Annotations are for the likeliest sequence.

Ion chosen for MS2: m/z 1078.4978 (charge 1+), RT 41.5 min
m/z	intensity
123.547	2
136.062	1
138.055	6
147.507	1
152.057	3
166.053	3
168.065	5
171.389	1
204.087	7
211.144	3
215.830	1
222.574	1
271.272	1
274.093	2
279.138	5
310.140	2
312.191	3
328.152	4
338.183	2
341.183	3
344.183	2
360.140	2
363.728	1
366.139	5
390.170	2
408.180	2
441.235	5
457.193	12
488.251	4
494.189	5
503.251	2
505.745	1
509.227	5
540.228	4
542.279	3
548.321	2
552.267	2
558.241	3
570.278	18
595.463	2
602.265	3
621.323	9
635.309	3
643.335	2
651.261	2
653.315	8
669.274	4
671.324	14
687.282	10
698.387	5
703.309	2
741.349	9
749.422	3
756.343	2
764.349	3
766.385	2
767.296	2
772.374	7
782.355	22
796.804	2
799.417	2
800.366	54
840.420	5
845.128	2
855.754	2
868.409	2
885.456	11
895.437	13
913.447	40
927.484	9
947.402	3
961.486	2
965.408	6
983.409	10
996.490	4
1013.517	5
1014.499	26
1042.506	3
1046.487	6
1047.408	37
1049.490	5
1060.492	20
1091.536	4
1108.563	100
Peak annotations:
| m/z | ion |
|---|---|
| 166.05 | y_1+ |
| 279.14 | y_2+ |
| 408.18 | y_3+ |
| 509.23 | y_4+ |
| 965.41 | y_8+ |
| 211.14 | b_2+ |
| 312.19 | b_3+ |
| 441.24 | b_4+ |
| 570.28 | b_5+ |
| 671.32 | b_6+ |
| 800.37 | b_7+ |
| 913.45 | b_8+ |
| 344.18 | y_3-CH4SO+ |
| 390.17 | y_3-H2O+ |
| 703.31 | y_6-CH4SO+ |
| 947.40 | y_8-H2O+ |
| 552.27 | b_5-H2O+ |
| 653.32 | b_6-H2O+ |
| 782.36 | b_7-H2O+ |
| 895.44 | b_8-H2O+ |
| 542.28 | a_5+ |
| 772.37 | a_7+ |
| 885.46 | a_8+ |
| 1014.50 | precursor-CH4SO+ |
| 1060.49 | precursor-H2O+ |
| 310.14 | internal-PTE-H2O |
| 328.15 | internal-PTE |
| 360.14 | internal-TEE |
| 457.19 | internal-PTEE |
| 558.24 | internal-PTEET |
| 687.28 | internal-PTEETE |
Best hit: LPTEETEIM[Oxidation] (99%)
Chemical formula: C45H75N9O19S | Mass error: +0.5 ppm | Backbone bonds with an ion: 8 of 8 | Source protein: Bromodomain-containing protein 4 (BRD4, O60885) | Protein positions: 164-172 | Order taken from the database: none

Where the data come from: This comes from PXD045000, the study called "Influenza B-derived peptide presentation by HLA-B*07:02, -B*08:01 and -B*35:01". Sample source (organism): Homo sapiens. No protease was used to prepare these peptides. Mass spectrometer used: Q Exactive.